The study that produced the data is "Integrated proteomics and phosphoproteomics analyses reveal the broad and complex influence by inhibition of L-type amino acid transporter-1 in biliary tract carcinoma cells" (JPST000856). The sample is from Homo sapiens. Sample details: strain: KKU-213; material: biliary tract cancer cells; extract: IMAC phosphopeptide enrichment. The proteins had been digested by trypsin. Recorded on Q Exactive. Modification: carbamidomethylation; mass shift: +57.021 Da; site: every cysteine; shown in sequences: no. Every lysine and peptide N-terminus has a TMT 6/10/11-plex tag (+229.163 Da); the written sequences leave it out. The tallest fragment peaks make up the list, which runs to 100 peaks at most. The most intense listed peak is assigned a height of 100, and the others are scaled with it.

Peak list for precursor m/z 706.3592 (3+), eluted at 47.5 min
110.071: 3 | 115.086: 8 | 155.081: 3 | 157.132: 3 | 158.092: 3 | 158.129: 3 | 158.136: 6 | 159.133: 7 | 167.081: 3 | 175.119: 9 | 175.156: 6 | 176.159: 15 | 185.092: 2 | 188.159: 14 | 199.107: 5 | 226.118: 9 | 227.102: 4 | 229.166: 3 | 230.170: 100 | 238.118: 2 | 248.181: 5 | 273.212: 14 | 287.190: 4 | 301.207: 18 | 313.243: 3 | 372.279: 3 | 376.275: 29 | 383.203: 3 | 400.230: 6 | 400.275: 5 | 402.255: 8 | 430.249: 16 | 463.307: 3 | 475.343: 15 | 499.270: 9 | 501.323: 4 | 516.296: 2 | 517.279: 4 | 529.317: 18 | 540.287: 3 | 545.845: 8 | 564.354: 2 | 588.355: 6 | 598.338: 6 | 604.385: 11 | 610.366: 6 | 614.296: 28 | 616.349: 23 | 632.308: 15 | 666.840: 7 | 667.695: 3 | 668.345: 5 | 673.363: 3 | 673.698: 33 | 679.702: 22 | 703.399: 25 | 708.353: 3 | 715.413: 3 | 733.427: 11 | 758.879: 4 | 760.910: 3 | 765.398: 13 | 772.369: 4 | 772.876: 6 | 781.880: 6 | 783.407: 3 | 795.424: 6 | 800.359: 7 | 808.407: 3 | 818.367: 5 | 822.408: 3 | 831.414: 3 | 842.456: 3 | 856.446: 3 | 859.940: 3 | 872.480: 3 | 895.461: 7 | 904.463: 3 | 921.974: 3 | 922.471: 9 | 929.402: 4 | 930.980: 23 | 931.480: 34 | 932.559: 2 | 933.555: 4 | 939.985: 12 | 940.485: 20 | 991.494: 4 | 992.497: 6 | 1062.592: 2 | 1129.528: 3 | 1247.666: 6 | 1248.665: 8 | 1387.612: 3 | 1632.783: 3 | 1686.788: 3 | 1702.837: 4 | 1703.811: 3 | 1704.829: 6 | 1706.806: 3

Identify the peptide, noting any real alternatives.
AES(+79.97)DGEEKEEVK [99%]

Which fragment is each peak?
230.170 is whole tag, 273.212 is a1, 301.207 is b1, 376.275 is y1, 402.255 is a2, 430.249 is b2, 475.343 is y2, 499.270 is b3-H3PO4, 545.845 is y5++, 598.338 is int. EEK-H2O, 604.385 is y3, 610.366 is y6++, 614.296 is b4-H3PO4, 616.349 is int. EEK, 673.698 is precursor-H3PO4+++, 703.399 is y8++, 708.353 is b9-H3PO4++, 715.413 is y4-H2O, 733.427 is y4, 760.910 is y9++, 772.876 is b10-H3PO4++, 795.424 is y10-H3PO4++, 800.359 is b6-H3PO4, 822.408 is b11-H3PO4++, 859.940 is y11-H3PO4++, 929.402 is b7-H3PO4

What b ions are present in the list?
b1 and b2.

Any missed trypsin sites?
1 in total, after K8.

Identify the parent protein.
Small subunit processome component 20 homolog (UTP20, O75691), residues 2599 to 2610.

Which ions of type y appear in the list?
y1, y2, y3, y4, y5, y6, y8 and y9.